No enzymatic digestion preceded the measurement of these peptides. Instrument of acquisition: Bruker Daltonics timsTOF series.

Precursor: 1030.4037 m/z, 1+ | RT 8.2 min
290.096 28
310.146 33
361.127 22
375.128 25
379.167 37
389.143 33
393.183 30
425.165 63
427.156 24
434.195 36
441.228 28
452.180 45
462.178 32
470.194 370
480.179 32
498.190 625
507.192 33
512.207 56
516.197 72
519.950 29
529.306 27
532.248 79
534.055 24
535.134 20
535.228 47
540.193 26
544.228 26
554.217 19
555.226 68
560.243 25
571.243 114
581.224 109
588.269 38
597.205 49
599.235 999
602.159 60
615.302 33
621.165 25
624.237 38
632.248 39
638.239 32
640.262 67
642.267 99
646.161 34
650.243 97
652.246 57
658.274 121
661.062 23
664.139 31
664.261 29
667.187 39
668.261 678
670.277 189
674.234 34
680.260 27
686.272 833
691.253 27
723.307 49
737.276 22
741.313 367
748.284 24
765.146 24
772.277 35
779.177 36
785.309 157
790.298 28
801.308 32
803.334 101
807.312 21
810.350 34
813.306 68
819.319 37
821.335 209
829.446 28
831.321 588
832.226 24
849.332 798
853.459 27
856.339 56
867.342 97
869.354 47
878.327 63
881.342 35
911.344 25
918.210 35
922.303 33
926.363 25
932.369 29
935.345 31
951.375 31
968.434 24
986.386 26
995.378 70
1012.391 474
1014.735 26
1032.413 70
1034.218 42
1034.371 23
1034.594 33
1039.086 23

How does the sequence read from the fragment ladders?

The neutral mass of the precursor (m/z 1030.4037, 1+) is 1029.396 Da.

The y ions, taken from the C-terminus, build up from water plus a proton (19.018):
y? 670.277: +651.259 = a gap of unknown composition
y? 741.313: +71.036 = A
y? 856.339: +115.026 = D
Beyond the last y ion, up to the whole peptide (MH+): 174.06 = a gap that may be A + C, or S + S (this step gives no order)

We read the b series from the N-terminus, starting from a proton (1.007):
b? 290.096: +289.089 = a gap that may be C + W (this step gives no order)
b? 498.190: +208.094 = a gap that may be A + H (this step gives no order)
b? 599.235: +101.045 = T
b? 686.272: +87.037 = S
b? 849.332: +163.060 = Y
Mass difference, last b ion to MH+ minus H2O: 163.06 = Y

The complement of y 670.277 lies 137.06 from b 498.190: H

Combined: [174.06]DAHTSYY. These steps give only the mass of each gap.

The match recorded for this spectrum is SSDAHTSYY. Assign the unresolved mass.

SS weighs 174.064, for the gap of 174.06.
Peptide mass: 1029.404 Da (calculated).

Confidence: 99%
Assignments: b3 at 290.10 | AHT internal at 310.15 | a5 at 470.19 | b5-H2O at 480.18 | b5 at 498.19 | a6 at 571.24 | b6-H2O at 581.22 | b6 at 599.24 | a7 at 658.27 | b7-H2O at 668.26 | y5 at 670.28 | b7 at 686.27 | y6-H2O at 723.31 | y6 at 741.31 | a8 at 821.34 | b8-H2O at 831.32 | b8 at 849.33 | y7 at 856.34 | precursor-H2O at 1012.39